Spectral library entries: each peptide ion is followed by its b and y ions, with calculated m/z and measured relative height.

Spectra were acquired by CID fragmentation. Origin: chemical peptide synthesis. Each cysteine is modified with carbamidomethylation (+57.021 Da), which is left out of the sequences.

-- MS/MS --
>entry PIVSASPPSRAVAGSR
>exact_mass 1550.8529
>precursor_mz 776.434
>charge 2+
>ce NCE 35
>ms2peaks
	262.151|9 (y2)
	310.213|37 (b3)
	319.172|15 (y3)
	390.210|28 (y4)
	397.245|35 (b4)
	402.228|5 (y8++)
	468.282|33 (b5)
	489.278|18 (y5)
	499.281|100 (y10++)
	532.298|15 (b11++)
	542.797|46 (y11++)
	555.314|58 (b6)
	560.315|72 (y6)
	578.315|33 (y12++)
	617.351|14 (b13++)
	621.831|45 (y13++)
	652.366|14 (b7)
	671.365|78 (y14++)
	689.378|28 (b15++)
	716.416|33 (y7)
	727.907|36 (y15++)
	749.419|61 (b8)
	803.448|5 (y8)
	836.451|7 (b9)
	900.501|23 (y9)
	992.552|41 (b10)
	997.554|97 (y10)
	1063.589|20 (b11)
	1084.586|27 (y11)
	1155.623|14 (y12)
	1162.658|53 (b12)
	1233.695|26 (b13)
	1242.655|15 (y13)
	1290.716|15 (b14)
	1341.723|7 (y14)
	1377.749|65 (b15)
	1454.807|1 (y15)

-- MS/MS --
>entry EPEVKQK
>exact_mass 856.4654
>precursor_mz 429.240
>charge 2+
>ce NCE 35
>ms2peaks
	147.113|43 (y1)
	227.103|6 (b2)
	275.171|18 (y2)
	292.158|1 (b5++)
	316.192|26 (y5++)
	356.145|12 (b3)
	356.187|12 (b6++)
	364.719|100 (y6++)
	403.266|59 (y3)
	455.214|2 (b4)
	502.335|95 (y4)
	583.309|13 (b5)
	631.377|10 (y5)
	711.367|48 (b6)
	728.430|8 (y6)

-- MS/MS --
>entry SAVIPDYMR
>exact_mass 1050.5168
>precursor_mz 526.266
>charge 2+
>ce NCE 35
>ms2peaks
	159.076|2 (b2)
	175.119|1 (y1)
	258.145|26 (b3)
	292.628|1 (y4++)
	306.159|1 (y2)
	341.155|3 (y5++)
	371.229|39 (b4)
	397.697|4 (y6++)
	447.231|7 (y7++)
	468.282|1 (b5)
	469.223|1 (y3)
	482.750|1 (y8++)
	583.309|1 (b6)
	584.250|1 (y4)
	681.302|100 (y5)
	746.372|1 (b7)
	794.387|23 (y6)
	877.412|1 (b8)
	893.455|8 (y7)
	964.492|1 (y8)

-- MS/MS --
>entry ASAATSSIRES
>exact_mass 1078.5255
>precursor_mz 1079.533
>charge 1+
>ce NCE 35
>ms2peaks
	391.194|3 (y3)
	402.198|3 (b5)
	489.230|2 (b6)
	504.278|6 (y4)
	591.310|13 (y5)
	678.342|16 (y6)
	689.346|1 (b8)
	779.389|10 (y7)
	845.448|74 (b9)
	850.427|11 (y8)
	921.464|18 (y9)
	974.490|100 (b10)
	1008.496|5 (y10)

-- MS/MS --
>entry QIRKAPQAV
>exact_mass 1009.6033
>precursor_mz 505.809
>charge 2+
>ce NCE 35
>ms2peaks
	189.123|3 (y2)
	242.150|4 (b2)
	299.195|5 (b5++)
	317.182|2 (y3)
	347.722|6 (b6++)
	385.238|5 (y7++)
	398.251|9 (b3)
	411.751|36 (b7++)
	414.235|60 (y4)
	441.780|3 (y8++)
	447.269|100 (b8++)
	485.272|10 (y5)
	526.346|14 (b4)
	597.383|74 (b5)
	613.367|6 (y6)
	694.436|5 (b6)
	769.468|10 (y7)
	822.494|6 (b7)
	882.552|1 (y8)
	893.532|1 (b8)

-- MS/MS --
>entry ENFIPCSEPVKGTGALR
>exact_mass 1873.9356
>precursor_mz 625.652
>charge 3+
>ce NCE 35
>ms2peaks
	180.124|1 (y3++)
	244.093|1 (b2)
	259.158|1 (y5++)
	288.203|1 (y2)
	351.716|1 (y7++)
	359.240|1 (y3)
	391.161|3 (b3)
	401.251|1 (y8++)
	416.262|1 (y4)
	449.777|1 (y9++)
	504.245|3 (b4)
	514.298|1 (y10++)
	517.309|1 (y5)
	557.814|1 (y11++)
	574.331|1 (y6)
	601.298|1 (b5)
	637.830|1 (y12++)
	651.313|1 (b11++)
	679.824|1 (b12++)
	686.356|100 (y13++)
	702.426|1 (y7)
	730.348|1 (b13++)
	742.898|5 (y14++)
	761.329|1 (b6)
	794.377|1 (b15++)
	801.494|1 (y8)
	816.432|5 (y15++)
	848.361|1 (b7)
	873.454|1 (y16++)
	898.547|1 (y9)
	977.403|1 (b8)
	1114.621|1 (y11)
	1173.525|1 (b10)

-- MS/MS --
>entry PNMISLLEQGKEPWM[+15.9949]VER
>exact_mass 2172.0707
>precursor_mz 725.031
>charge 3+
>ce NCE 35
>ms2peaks
	212.103|7 (b2)
	304.162|2 (y2)
	343.143|17 (b3)
	403.230|2 (y3)
	417.202|7 (y6++)
	456.228|11 (b4)
	481.724|2 (y7++)
	543.260|3 (b5)
	545.771|5 (y8++)
	550.265|3 (y4)
	574.282|5 (y9++)
	606.326|3 (b11++)
	638.311|11 (y10++)
	656.344|6 (b6)
	670.848|17 (b12++)
	702.832|22 (y11++)
	719.374|2 (b13++)
	736.345|4 (y5)
	759.375|20 (y12++)
	769.428|6 (b7)
	812.414|1 (b14++)
	815.917|8 (y13++)
	833.397|18 (y6)
	859.433|100 (y14++)
	898.470|4 (b8)
	915.975|57 (y15++)
	962.440|8 (y7)
	1026.529|2 (b9)
	1083.550|2 (b10)
	1090.535|2 (y8)
	1147.556|2 (y9)
	1211.645|2 (b11)
	1275.615|1 (y10)
	1340.688|2 (b12)
	1404.658|1 (y11)
	1437.741|1 (b13)
	1517.742|1 (y12)
	1717.858|1 (y14)

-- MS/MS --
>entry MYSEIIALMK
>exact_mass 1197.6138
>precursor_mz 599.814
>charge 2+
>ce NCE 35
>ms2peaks
	278.153|4 (y2)
	288.183|1 (y5++)
	295.111|24 (b2)
	382.143|5 (b3)
	391.237|7 (y3)
	409.246|1 (y7++)
	452.762|1 (y8++)
	462.274|15 (y4)
	511.186|4 (b4)
	534.294|2 (y9++)
	575.359|19 (y5)
	624.270|5 (b5)
	688.443|14 (y6)
	737.354|7 (b6)
	808.391|5 (b7)
	817.485|10 (y7)
	904.517|100 (y8)
	921.475|5 (b8)
	1052.516|4 (b9)
	1067.581|14 (y9)

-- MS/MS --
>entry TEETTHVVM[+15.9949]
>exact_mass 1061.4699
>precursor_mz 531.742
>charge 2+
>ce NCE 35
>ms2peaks
	166.053|37 (y1)
	231.098|22 (b2)
	265.122|9 (y2)
	350.151|1 (b6++)
	352.176|1 (y6++)
	360.140|6 (b3)
	364.190|1 (y3)
	416.697|2 (y7++)
	449.219|10 (b8++)
	461.188|2 (b4)
	501.249|6 (y4)
	562.235|1 (b5)
	602.297|5 (y5)
	699.294|3 (b6)
	703.344|14 (y6)
	798.363|18 (b7)
	832.387|43 (y7)
	897.431|100 (b8)
	961.430|1 (y8)

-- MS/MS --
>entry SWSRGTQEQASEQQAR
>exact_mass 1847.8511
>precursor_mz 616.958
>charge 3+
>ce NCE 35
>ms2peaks
	175.119|1 (y1)
	246.156|16 (y2)
	251.640|1 (y4++)
	259.130|1 (b4++)
	274.119|14 (b2)
	316.162|2 (y5++)
	338.164|1 (b6++)
	359.678|7 (y6++)
	361.151|1 (b3)
	374.215|16 (y3)
	395.196|8 (y7++)
	402.193|3 (b7++)
	459.225|7 (y8++)
	466.715|15 (b8++)
	502.273|43 (y4)
	517.252|5 (b4)
	523.747|6 (y9++)
	530.744|39 (b9++)
	566.263|57 (b10++)
	574.273|2 (b5)
	587.776|7 (y10++)
	609.779|3 (b11++)
	631.316|30 (y5)
	638.300|1 (y11++)
	666.811|5 (y12++)
	674.300|21 (b12++)
	675.321|10 (b6)
	718.348|100 (y6)
	738.329|18 (b13++)
	744.861|3 (y13++)
	788.377|62 (y14++)
	789.385|65 (y7)
	802.358|26 (b14++)
	803.379|22 (b7)
	837.877|24 (b15++)
	881.417|1 (y15++)
	917.444|9 (y8)
	932.422|12 (b8)
	1046.486|3 (y9)
	1060.481|7 (b9)
	1131.518|6 (b10)
	1174.545|1 (y10)
	1218.550|1 (b11)
	1347.592|1 (b12)

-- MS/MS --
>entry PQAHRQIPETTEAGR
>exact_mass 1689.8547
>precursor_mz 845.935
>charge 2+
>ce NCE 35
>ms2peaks
	297.156|6 (b3)
	303.178|39 (y3)
	382.183|1 (y7++)
	416.233|2 (b7++)
	432.220|5 (y4)
	434.215|10 (b4)
	487.251|1 (y9++)
	529.281|4 (b9++)
	533.268|8 (y5)
	551.280|1 (y10++)
	579.804|4 (b10++)
	590.316|29 (b5)
	629.331|13 (y11++)
	630.328|7 (b11++)
	634.315|87 (y6)
	694.849|13 (b12++)
	697.860|14 (y12++)
	718.374|22 (b6)
	730.368|17 (b13++)
	733.379|21 (y13++)
	758.879|5 (b14++)
	763.358|5 (y7)
	797.408|15 (y14++)
	831.458|83 (b7)
	860.411|100 (y8)
	928.511|4 (b8)
	973.495|29 (y9)
	1057.554|63 (b9)
	1101.553|40 (y10)
	1158.601|4 (b10)
	1257.655|1 (y11)
	1259.649|2 (b11)
	1388.692|54 (b12)
	1394.714|1 (y12)
	1459.729|4 (b13)
	1465.751|1 (y13)
	1516.750|15 (b14)
	1593.809|1 (y14)

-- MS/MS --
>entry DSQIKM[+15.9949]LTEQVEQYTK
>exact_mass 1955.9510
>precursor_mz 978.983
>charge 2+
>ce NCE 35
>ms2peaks
	331.125|9 (b3)
	411.224|10 (y3)
	444.209|17 (b4)
	467.239|1 (b8++)
	512.751|1 (y8++)
	531.760|1 (b9++)
	539.282|18 (y4)
	563.275|1 (y9++)
	572.304|5 (b5)
	595.790|1 (b10++)
	645.324|3 (b11++)
	668.325|25 (y5)
	693.334|2 (y11++)
	709.845|2 (b12++)
	719.339|26 (b6)
	757.382|23 (y12++)
	767.393|15 (y6)
	773.875|5 (b13++)
	813.924|18 (y13++)
	832.423|14 (b7)
	855.406|12 (b14++)
	877.953|9 (y14++)
	895.452|19 (y7)
	905.930|11 (b15++)
	921.469|100 (y15++)
	933.471|8 (b8)
	1024.495|21 (y8)
	1062.514|9 (b9)
	1125.542|37 (y9)
	1190.572|8 (b10)
	1238.626|35 (y10)
	1289.641|12 (b11)
	1385.662|42 (y11)
	1418.683|10 (b12)
	1513.757|17 (y12)
	1546.742|6 (b13)
	1626.841|2 (y13)
	1709.805|6 (b14)
	1810.853|3 (b15)

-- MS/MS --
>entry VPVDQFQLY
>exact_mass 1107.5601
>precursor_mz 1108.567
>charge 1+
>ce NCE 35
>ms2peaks
	411.224|5 (b4)
	423.224|3 (y3)
	539.282|17 (b5)
	570.292|7 (y4)
	686.351|36 (b6)
	698.351|12 (y5)
	813.378|4 (y6)
	814.409|63 (b7)
	912.446|1 (y7)
	927.493|100 (b8)
	1009.499|15 (y8)